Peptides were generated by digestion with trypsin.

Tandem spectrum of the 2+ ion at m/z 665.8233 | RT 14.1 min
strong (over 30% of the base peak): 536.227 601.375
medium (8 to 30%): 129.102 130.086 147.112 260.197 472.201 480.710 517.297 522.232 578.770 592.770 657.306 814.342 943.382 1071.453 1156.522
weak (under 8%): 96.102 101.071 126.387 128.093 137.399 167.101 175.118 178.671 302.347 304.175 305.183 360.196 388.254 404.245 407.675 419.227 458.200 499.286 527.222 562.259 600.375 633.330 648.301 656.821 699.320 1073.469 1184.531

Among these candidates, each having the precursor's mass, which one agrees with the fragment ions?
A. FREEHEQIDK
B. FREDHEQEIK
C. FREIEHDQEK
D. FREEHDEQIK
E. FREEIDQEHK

Choice D (FREEHDEQIK). Matched fragment ions of the b and y series: 6 for A, 10 for B, 4 for C, 15 for D and 5 for E.

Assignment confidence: 0.99
Fragment matches: {"101.071": "imm Q", "129.102": "y1-H2O+", "130.086": "y1-NH3+", "147.112": "y1+", "260.197": "y2+", "304.175": "b2+", "388.254": "y3+", "407.675": "b6++", "472.201": "b7++", "499.286": "y4-H2O+", "517.297": "y4+", "527.222": "b8-H2O++", "536.227": "b8++", "562.259": "b4+", "592.770": "b9++", "656.821": "p-H2O++", "657.306": "p-NH3++", "699.320": "b5+", "814.342": "b6+", "943.382": "b7+", "1071.453": "b8+", "1184.531": "b9+"}